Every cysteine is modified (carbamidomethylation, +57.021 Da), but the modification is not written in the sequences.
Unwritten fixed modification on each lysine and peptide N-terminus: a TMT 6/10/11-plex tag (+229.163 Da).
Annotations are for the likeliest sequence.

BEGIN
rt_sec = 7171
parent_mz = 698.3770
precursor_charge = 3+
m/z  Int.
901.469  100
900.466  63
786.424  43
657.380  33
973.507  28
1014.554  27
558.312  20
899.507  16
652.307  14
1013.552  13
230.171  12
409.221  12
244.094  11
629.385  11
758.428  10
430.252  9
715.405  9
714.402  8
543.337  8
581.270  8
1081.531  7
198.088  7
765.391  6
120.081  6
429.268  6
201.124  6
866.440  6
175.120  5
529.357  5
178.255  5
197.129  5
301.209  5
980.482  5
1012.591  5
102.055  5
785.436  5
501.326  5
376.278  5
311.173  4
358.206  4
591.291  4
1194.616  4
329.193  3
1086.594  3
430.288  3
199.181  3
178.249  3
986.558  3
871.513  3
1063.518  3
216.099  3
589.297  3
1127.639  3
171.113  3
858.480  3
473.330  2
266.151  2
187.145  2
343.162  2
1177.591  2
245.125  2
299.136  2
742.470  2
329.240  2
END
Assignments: y1 +R 175.12, y3 +FS 409.22, y5 +GD 581.27, y6 +A 652.31, y7 +L 765.39, y8 +T 866.44, y9 +N 980.48, y10 +T 1081.53, y11 +L 1194.62, b1 +A 301.21, b2 +E 430.25, b3 +L 543.34, b4 +N 657.38, b5 +E 786.42, b6 +I 899.51, b7 +L 1012.59, y2-17 245.13, y10-18 1063.52, y11-17 1177.59, y11-17^2 589.30, a4 629.39, a5 758.43, a6 871.51, int AGD 244.09, immonium E 102.06, immonium F 120.08, cleaved tag 230.17
Top candidate: AELNEILTNTLAGDFSR
Match confidence: very high
Also possible: none in contention
Mods: only the fixed ones | Molecular formula: C88[13C]4H150N23[15N]O31 | Monoisotopic mass: 2092.1003 Da | Matched intensity: 40% | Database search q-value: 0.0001 | From protein: ATP-dependent endonuclease of the OLD family-like protein (Dhaf_4449, B8FVQ2) | Location: 518-534 | Measured neutral mass: 2092.109 Da | Residues whose order the peaks leave open: G13-D14, F15-S16

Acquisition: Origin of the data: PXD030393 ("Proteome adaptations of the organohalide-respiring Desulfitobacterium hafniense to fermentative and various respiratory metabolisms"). The sample was taken from Desulfitobacterium hafniense DCB-2. The sample: strain: DCB-2; material: cells; extract: OFF-Gel peptide fraction; fraction: 01. The proteins had been digested by trypsin. Peptides were fragmented with HCD and the spectra were recorded on Orbitrap Fusion Lumos.